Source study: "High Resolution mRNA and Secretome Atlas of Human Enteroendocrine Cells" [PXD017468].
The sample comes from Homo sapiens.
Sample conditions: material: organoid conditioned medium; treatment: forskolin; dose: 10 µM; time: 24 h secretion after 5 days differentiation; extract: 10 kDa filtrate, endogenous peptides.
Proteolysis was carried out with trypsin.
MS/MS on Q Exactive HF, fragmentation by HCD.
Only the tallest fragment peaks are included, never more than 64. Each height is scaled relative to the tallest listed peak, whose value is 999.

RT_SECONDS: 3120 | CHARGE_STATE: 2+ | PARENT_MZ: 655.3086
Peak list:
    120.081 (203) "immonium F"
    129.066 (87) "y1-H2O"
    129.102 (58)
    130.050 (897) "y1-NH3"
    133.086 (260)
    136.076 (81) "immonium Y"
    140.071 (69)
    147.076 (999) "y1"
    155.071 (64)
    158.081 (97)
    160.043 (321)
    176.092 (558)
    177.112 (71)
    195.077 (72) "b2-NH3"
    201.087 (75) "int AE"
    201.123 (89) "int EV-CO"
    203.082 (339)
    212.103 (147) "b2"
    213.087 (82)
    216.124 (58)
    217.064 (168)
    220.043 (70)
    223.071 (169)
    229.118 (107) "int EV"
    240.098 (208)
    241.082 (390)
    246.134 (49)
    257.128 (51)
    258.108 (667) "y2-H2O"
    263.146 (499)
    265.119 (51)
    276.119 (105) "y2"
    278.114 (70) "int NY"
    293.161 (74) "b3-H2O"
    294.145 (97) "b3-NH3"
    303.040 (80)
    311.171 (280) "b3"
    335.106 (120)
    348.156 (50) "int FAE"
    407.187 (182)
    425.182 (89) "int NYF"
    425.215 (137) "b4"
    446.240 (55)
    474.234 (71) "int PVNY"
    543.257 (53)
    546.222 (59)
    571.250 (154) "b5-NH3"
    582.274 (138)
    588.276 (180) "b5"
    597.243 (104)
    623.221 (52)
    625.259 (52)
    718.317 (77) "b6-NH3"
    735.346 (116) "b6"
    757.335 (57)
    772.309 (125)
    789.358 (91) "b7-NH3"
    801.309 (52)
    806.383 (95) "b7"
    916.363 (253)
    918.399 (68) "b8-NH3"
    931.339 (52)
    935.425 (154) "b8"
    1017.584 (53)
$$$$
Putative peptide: NPVNYFAEVEQ
Posterior probability: 0.99
Modifications: none; Theoretical neutral mass: 1308.5986 Da; Error: +3.1 ppm; Backbone bonds with an ion: 9 of 10; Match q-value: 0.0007; Neutral mass: 1308.603 Da; Stretches of unproven order: N1-P2